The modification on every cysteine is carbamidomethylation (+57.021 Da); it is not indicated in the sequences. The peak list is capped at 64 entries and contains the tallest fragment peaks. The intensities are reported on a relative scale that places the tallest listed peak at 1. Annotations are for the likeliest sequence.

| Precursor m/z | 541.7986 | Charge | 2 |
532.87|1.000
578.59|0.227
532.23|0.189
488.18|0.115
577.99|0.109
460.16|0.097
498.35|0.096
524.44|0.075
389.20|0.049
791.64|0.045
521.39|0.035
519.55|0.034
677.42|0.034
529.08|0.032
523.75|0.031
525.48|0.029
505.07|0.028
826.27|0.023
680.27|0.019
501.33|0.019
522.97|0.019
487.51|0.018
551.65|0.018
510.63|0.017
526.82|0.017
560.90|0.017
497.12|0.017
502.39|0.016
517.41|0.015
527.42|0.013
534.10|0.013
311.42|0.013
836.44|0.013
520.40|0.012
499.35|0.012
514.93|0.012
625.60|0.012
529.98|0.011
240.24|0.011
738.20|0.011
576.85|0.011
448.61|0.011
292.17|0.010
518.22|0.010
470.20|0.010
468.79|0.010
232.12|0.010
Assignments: 521.39 (y5) | 578.59 (y6) | 677.42 (y7) | 791.64 (y8) | 505.07 (b4) | 389.20 (b3-NH3) | 488.18 (b4-NH3) | 826.27 (b8-NH3) | 532.87 (prec-H2O^2)
Proposed peptide: QYNVGPLASK(+6.02)
Certainty: very high, 99%
PTMs: a heavy SILAC label on K10 | Monoisotopic mass: 1081.5863 Da | Neutral mass: 1081.583 Da | Residues the ladder does not order: Q1-Y2, P6-K10

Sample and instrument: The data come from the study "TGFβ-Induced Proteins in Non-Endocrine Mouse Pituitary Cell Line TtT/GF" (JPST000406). The sample material stems from Mus musculus. Conditions of this sample: strain: TtT/GF; material: cultured cells; silac mix: vehicle (light) and TGFβ (heavy); fraction: fraction 20. Proteolysis was carried out with trypsin. Source instrument: LTQ Orbitrap. Fragment tolerance: 0.5 m/z.